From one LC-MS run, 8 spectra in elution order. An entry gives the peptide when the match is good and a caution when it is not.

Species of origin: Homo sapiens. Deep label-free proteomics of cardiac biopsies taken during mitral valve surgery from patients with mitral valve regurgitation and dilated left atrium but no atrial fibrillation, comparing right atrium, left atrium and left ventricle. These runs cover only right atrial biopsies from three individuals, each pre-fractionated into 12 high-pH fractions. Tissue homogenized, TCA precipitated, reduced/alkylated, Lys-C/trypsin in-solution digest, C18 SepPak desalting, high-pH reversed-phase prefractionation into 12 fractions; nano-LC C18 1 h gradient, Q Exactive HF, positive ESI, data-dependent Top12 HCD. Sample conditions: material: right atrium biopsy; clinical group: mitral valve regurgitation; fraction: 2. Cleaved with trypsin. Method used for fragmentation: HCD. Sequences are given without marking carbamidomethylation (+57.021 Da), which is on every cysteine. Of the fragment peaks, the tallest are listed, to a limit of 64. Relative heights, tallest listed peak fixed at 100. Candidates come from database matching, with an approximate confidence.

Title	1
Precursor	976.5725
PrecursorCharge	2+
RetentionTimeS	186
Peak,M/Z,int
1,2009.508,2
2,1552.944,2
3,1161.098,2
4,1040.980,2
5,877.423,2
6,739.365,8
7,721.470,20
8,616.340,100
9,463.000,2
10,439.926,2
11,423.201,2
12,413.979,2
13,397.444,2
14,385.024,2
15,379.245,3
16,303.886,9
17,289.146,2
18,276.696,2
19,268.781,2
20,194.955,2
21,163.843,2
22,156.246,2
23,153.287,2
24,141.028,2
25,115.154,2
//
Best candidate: unidentified
Precursor neutral mass: 1951.130 Da

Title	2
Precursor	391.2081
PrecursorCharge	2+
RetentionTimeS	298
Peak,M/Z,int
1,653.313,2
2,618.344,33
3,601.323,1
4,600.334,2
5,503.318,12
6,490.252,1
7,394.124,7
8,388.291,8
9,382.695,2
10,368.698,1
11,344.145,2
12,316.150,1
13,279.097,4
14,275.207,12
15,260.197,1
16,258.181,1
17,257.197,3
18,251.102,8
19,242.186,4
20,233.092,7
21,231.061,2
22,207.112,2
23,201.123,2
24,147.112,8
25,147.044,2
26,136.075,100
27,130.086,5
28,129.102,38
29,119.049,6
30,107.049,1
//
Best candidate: no confident match
Precursor neutral mass: 780.402 Da

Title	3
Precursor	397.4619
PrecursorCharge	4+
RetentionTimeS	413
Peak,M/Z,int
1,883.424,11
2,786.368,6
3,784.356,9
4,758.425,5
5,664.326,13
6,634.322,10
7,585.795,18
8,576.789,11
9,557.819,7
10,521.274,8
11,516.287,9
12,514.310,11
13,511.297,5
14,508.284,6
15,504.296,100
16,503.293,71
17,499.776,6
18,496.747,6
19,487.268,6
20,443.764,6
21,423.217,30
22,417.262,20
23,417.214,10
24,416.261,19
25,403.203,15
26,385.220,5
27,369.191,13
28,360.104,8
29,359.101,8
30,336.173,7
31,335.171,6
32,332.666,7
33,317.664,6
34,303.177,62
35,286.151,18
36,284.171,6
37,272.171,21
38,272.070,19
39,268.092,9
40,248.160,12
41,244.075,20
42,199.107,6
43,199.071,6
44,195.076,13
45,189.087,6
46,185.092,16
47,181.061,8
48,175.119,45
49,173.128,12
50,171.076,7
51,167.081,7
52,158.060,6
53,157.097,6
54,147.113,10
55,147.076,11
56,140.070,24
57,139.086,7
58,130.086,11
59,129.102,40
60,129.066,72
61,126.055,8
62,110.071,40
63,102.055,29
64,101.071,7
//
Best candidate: QSEQVEKNKINNR
Confidence: 90%
Molecular formula: C64H111N23O24 | Precursor mass error: +0.8 ppm | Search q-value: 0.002 | Protein: Clathrin light chain B (CLTB, P09497) | Precursor neutral mass: 1585.818 Da | Order taken from the database: Q1-Q4, N8-K9
Assigned peaks:
y1 175.119
y3 403.203
y4 516.287
y6 758.425
y7²⁺ 443.764
y8²⁺ 508.284
y9²⁺ 557.819
y8-NH3²⁺ 499.776
b2-NH3 199.071
a1 101.071
E immonium 102.055

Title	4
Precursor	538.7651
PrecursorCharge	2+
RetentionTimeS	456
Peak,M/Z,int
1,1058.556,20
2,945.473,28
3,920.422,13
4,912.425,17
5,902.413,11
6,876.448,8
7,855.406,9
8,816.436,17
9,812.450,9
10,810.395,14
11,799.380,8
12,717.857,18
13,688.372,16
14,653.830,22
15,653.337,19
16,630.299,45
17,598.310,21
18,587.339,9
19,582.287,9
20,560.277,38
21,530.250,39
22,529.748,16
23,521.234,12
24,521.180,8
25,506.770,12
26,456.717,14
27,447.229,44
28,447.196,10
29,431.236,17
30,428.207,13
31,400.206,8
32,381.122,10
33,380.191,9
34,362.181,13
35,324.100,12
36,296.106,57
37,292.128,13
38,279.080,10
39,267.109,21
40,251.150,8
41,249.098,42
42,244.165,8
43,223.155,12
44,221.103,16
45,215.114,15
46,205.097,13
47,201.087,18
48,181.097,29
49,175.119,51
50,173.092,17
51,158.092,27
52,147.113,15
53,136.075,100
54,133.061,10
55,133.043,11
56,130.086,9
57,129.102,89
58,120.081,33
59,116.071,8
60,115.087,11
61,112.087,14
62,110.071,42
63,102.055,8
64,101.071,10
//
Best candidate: FGGPRDQGSR
Confidence: 50%
Also possible: none of these, 50%
Precursor neutral mass: 1075.516 Da
Assigned peaks:
y1 175.119
y4 447.229
b2 205.097
b6 630.299
b9 902.413
y1-NH3 158.092
y8-NH3 855.406
y8-NH3²⁺ 428.207
y9-NH3 912.425
y9-NH3²⁺ 456.717
precursor-NH3²⁺ 530.250
Q immonium 101.071
R-NH3 immonium 112.087
F immonium 120.081

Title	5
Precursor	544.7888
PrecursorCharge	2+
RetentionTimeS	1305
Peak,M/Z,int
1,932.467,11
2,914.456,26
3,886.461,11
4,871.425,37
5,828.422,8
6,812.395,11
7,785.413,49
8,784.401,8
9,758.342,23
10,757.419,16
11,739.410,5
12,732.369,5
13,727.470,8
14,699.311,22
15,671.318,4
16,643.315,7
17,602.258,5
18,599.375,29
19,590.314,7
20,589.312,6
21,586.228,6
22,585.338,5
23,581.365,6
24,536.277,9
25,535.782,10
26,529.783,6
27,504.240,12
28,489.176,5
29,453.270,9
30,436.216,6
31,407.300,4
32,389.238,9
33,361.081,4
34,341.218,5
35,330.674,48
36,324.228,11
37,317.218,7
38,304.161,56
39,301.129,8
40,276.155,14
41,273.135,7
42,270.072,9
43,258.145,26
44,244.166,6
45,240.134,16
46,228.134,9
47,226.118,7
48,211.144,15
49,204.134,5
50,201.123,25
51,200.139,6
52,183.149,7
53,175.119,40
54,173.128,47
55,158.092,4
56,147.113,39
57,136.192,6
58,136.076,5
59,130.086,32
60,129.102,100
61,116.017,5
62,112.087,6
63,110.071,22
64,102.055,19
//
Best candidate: SLLDRAEER
Confidence: 75%
Also possible: none of these, 25%
Precursor neutral mass: 1087.563 Da
Assigned peaks:
y1 175.119
y2 304.161
y4 504.240
y5²⁺ 330.674
b2 201.123
b5 585.338
b7 785.413
b8 914.456
y1-NH3 158.092
y5-NH3 643.315
y6-NH3 758.342
y7-NH3 871.425
y7-NH3²⁺ 436.216
a2 173.128
a7 757.419
a8 886.461
precursor-H2O²⁺ 535.782
precursor-NH3²⁺ 536.277
E immonium 102.055
R-NH3 immonium 112.087

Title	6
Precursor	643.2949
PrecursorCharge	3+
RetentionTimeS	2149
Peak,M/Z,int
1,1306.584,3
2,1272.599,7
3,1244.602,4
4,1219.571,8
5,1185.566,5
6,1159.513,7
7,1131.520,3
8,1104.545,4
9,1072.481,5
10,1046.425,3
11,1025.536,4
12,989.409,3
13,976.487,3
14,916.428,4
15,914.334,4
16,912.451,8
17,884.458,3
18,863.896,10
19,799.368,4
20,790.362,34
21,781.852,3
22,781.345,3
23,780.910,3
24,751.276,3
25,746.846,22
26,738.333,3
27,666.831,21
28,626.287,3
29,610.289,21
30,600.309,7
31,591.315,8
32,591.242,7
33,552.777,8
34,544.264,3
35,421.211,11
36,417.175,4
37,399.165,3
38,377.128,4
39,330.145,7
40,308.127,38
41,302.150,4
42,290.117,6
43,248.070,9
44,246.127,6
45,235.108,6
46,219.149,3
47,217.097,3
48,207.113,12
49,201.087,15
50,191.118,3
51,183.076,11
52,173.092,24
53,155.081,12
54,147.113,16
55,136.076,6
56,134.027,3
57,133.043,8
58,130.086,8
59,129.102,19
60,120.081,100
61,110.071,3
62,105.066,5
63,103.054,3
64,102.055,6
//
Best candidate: unassigned
Precursor neutral mass: 1926.863 Da

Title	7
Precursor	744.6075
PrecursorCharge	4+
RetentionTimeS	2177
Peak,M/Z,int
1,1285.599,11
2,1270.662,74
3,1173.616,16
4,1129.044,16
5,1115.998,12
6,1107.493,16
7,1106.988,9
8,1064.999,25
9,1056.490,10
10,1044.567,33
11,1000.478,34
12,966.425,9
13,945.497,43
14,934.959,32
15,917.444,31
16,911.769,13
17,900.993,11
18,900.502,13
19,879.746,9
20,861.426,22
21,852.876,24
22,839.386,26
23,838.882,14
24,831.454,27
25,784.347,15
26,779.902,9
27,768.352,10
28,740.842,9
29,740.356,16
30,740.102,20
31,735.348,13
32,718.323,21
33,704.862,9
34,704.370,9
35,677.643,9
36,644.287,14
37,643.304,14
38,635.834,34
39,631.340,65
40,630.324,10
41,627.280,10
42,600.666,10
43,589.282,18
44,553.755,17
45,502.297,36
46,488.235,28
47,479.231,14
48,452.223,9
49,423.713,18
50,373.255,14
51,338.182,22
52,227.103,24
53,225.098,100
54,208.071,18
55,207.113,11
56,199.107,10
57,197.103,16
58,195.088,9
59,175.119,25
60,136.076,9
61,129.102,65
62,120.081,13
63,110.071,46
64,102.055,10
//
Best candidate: none found
Precursor neutral mass: 2974.401 Da

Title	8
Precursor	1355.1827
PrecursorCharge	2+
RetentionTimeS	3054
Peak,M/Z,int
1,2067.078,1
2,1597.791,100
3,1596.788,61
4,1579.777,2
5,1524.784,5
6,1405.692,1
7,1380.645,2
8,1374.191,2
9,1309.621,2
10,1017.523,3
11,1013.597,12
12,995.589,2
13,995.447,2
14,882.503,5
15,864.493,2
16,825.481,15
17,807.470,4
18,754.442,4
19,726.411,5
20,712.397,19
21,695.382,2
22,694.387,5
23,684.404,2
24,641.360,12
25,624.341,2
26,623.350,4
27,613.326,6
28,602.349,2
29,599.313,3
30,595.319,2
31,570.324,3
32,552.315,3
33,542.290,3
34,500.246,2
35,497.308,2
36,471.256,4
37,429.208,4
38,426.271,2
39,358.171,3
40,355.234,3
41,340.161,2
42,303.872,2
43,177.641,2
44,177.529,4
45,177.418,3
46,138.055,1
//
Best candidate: not identified
Precursor neutral mass: 2708.351 Da